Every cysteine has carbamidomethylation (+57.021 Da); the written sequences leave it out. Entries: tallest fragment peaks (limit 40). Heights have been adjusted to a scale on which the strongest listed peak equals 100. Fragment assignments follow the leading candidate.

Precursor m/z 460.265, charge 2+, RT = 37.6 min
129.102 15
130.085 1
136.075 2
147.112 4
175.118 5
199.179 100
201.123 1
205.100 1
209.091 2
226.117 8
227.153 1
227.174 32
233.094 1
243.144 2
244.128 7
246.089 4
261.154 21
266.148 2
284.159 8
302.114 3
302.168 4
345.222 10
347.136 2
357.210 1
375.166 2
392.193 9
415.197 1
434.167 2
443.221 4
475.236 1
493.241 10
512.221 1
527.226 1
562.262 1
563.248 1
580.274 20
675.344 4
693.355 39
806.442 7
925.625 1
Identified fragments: 129.102: y1-H2O, 130.085: y1-NH3, 147.112: y1, 199.179: a2, 201.123: int. IS, 205.100: int. TM-CO, 227.174: b2, 233.094: int. TM, 243.144: y2-H2O, 244.128: y2-NH3, 246.089: int. MN, 261.154: y2, 284.159: int. IST-H2O, 302.168: int. IST, 347.136: int. TMN, 375.166: y3-NH3, 392.193: y3, 434.167: int. STMN, 493.241: y4, 562.262: y5-H2O, 563.248: y5-NH3, 580.274: y5, 675.344: y6-H2O, 693.355: y6, 806.442: y7
Shortlist: {"ILISTMNK": "99%"}
Protein match: Dynactin subunit 1 (DCTN1, Q14203)
Protein positions: 895-902
Species: Homo sapiens
Order taken from the database: none

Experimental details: organism=Homo sapiens. The experiment used HCD for fragmentation.